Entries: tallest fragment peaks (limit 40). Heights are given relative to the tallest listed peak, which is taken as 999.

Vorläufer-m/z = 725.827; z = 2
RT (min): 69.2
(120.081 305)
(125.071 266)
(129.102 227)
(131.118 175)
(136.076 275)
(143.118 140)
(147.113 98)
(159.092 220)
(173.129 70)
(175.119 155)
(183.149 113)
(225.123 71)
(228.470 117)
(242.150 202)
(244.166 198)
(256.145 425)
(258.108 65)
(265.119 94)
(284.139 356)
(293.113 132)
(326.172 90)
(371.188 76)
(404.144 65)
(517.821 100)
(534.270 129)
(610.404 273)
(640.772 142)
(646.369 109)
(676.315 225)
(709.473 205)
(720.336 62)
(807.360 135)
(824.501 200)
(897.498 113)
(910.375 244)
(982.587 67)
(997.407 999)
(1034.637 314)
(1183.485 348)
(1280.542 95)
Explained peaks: 997.407 y9; 1183.485 y10; 910.375 y8; 159.092 W immonium; 175.119 y1; 640.772 y11^2; 143.118 a2; 807.360 y7; 534.270 y4; 1280.542 y11; 720.336 y6
Shortlist:
1. GLPWSCSADEVMR	0.99
Mods: none | Chemical formula: C61H95N17O20S2 | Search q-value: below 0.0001 | Measured neutral mass: 1449.639 Da | Order not shown by the fragments: G1-L2, A8-D9, E10-M12
Probably co-isolated: IQEYEFTDDPIDVPRIPK (3+), giving 147.113 y1; 242.150 b2; 244.166 y2; 610.404 y5; 709.473 y6; 824.501 y7; 1034.637 y9

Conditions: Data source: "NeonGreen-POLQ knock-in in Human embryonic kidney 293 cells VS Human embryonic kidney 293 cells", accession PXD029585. The specimen is from Homo sapiens. For digestion, trypsin was used. MS/MS on Orbitrap Exploris 480, fragmentation by HCD.